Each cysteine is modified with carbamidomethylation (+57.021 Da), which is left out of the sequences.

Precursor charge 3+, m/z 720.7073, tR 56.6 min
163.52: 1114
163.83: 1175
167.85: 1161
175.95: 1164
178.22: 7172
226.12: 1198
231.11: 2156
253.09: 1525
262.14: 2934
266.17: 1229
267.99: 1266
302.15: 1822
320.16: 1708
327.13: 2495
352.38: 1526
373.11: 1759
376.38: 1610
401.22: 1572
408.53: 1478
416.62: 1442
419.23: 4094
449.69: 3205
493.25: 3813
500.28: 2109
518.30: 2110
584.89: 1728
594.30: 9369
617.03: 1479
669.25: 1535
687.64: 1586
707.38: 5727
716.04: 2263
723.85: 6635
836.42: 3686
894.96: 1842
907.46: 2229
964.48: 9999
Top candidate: FTAVVPVPNDGVGAEITFNGR - firm, 99%
PTMs: none | Theoretical neutral mass: 2159.1011 Da | Precursor mass error: -0.5 ppm | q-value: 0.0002 | Source protein: MaoC family protein (MSMEG_1341, A0QS41) | Taxon: Mycolicibacterium smegmatis | Order not shown by the fragments: F1-A3, P6-V7, P8-V12, F18-R21
Marked peaks:
163.52: 1114 (?)
163.83: 1175 (?)
167.85: 1161 (?)
175.95: 1164 (?)
178.22: 7172 (?)
226.12: 1198 (?)
231.11: 2156 (b2-H2O)
253.09: 1525 (?)
262.14: 2934 (?)
266.17: 1229 (?)
267.99: 1266 (?)
302.15: 1822 (b3-H2O)
320.16: 1708 (b3)
327.13: 2495 (int(PND))
352.38: 1526 (?)
373.11: 1759 (?)
376.38: 1610 (?)
401.22: 1572 (b4-H2O)
408.53: 1478 (?)
416.62: 1442 (?)
419.23: 4094 (b4)
449.69: 3205 (?)
493.25: 3813 (y4)
500.28: 2109 (b5-H2O)
518.30: 2110 (b5)
584.89: 1728 (?)
594.30: 9369 (y5)
617.03: 1479 (?)
669.25: 1535 (?)
687.64: 1586 (?)
707.38: 5727 (y6)
716.04: 2263 (?)
723.85: 6635 (y14²⁺)
836.42: 3686 (y7)
894.96: 1842 (?)
907.46: 2229 (y8)
964.48: 9999 (y9)

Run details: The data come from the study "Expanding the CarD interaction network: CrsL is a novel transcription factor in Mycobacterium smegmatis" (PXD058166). The material is from Mycolicibacterium smegmatis. Digestion was done with trypsin. For these measurements the instrument was Orbitrap Fusion Lumos and fragmentation was done by HCD.